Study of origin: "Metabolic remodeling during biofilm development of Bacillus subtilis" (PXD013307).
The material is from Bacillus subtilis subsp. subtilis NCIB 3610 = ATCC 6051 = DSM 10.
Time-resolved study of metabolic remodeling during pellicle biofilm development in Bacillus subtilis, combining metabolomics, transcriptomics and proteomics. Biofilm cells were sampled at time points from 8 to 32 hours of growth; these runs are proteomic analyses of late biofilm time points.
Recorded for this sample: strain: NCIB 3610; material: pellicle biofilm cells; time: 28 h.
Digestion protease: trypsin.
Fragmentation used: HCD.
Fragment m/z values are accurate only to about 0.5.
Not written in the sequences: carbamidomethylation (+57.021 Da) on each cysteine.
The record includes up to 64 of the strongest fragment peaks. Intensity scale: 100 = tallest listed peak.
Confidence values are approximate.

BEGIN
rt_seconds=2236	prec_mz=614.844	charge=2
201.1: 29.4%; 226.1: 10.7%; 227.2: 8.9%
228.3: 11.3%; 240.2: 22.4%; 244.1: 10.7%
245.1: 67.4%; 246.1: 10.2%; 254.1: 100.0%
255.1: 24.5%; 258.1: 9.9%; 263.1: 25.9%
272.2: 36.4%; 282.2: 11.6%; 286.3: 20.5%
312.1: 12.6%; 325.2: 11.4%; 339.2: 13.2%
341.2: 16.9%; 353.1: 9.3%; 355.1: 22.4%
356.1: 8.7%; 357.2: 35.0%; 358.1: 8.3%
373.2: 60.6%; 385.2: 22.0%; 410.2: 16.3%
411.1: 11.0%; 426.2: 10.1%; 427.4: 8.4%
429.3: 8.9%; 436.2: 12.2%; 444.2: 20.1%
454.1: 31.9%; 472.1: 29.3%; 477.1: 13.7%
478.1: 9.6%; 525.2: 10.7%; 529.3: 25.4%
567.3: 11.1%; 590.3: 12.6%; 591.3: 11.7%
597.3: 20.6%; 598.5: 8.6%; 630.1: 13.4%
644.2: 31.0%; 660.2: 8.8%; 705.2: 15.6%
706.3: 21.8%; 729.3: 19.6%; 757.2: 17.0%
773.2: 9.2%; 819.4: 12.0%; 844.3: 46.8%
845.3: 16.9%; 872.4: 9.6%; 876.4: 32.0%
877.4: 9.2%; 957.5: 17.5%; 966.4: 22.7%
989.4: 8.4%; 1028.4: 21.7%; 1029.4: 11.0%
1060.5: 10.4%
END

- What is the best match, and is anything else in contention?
  #1 VTALSIDGVKPE	99%

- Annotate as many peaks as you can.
  b3-H2O 254.1
y2 245.1
y3 373.2
y8 844.3
b3 272.2
a4 357.2
b5-H2O 454.1
y6 644.2
b2 201.1
y4 or b5 472.1
y5 529.3
b10-H2O 966.4
y3-H2O 355.1
b4 385.2
y10 1028.4
a5 444.2
y9 957.5
y7 or b8 757.2
y8 isotope 845.3
b6-H2O 567.3
y10 isotope 1029.4
a3 244.1